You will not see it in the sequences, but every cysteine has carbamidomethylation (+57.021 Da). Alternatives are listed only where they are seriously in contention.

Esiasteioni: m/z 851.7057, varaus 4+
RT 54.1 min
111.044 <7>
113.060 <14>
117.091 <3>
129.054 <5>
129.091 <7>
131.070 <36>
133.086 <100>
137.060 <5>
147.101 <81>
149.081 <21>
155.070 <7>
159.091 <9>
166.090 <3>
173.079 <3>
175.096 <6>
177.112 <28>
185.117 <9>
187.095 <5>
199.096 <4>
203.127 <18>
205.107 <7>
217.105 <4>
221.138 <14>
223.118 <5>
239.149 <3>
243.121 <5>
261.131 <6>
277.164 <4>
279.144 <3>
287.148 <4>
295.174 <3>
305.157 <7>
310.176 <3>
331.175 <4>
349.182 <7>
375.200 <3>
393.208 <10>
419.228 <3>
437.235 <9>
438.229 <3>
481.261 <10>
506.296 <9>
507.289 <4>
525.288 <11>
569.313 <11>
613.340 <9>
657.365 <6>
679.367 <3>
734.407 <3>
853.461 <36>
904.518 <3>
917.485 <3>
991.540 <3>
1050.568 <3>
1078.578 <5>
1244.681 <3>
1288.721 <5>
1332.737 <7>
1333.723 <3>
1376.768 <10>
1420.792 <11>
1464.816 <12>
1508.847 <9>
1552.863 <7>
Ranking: {"IDQAHPVGVTSVSWAPATAPGALVSSGLLDPVYK": 0.60}
Observed mass: 3402.794 Da
What each peak is:
310.176 y2 +YK
506.296 y4 +PV
734.407 y6 +LD
904.518 y8 +GL
991.540 y9 +S
1078.578 y10 +S
917.485 b9
159.091 immonium W

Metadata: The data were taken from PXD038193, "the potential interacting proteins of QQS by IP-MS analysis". Organism: Arabidopsis thaliana. The sample: material: anthers; time: flower stage 12-15; genotype: QQS overexpression (35S:QQS-GFP); extract: anti-GFP immunoprecipitation. The protease used was trypsin. The mass spectrometer used was LTQ, with HCD as the fragmentation method.